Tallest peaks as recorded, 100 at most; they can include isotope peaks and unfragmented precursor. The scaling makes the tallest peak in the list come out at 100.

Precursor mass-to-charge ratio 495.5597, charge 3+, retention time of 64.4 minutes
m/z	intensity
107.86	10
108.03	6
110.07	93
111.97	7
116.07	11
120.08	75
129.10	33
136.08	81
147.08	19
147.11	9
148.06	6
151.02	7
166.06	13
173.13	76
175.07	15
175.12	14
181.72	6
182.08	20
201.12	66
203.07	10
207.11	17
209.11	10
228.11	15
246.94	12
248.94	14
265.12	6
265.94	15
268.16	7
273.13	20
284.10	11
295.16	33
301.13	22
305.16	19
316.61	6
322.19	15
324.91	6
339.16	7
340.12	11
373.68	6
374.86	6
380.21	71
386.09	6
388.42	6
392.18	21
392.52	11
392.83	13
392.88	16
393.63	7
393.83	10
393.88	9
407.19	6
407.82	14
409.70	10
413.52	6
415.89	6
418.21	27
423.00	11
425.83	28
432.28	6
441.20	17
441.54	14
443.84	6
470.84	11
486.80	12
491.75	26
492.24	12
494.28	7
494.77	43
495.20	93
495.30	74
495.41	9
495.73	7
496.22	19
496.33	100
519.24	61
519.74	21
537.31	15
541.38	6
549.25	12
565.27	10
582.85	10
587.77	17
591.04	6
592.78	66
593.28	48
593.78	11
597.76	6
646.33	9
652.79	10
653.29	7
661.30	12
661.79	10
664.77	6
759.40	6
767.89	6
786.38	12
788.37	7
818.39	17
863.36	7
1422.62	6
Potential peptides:
* YHSDFNRQDRF (confident)
PTMs: none
Monoisotopic mass: 1483.6593 Da
Mass error: -1.3 ppm
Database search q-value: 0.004
Observed mass: 1483.657 Da
Residues the ladder does not order: N6-R7, Q8-D9, R10-F11
Peak annotations:
110.07 → imm(H)
120.08 → imm(F)
136.08 → imm(Y)
273.13 → a2
301.13 → b2
305.16 → y2-NH3
322.19 → y2
340.12 → HSD internal
409.70 → y6-NH3 2+
418.21 → y6 2+
441.20 → y10 3+
441.54 → y10 3+ 13C
491.75 → y7 2+
549.25 → y8 2+
565.27 → y4
592.78 → y9 2+
593.28 → y9 2+ 13C
593.78 → y9 2+ 13C2
652.79 → y10-NH3 2+
653.29 → y10-NH3 2+ 13C
661.30 → y10 2+
818.39 → y6-NH3

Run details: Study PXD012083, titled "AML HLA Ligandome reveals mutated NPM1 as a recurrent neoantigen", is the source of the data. The sample was taken from Homo sapiens. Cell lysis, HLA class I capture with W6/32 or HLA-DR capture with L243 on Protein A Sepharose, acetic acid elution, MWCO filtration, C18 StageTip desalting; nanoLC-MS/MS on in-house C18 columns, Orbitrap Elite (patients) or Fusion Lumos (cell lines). Sample details: material: peripheral blood mononuclear cells; clinical group: acute myeloid leukemia; extract: HLA-bound peptides (immunoprecipitation). Enzyme: none (no digestion step). Spectra were acquired by HCD fragmentation.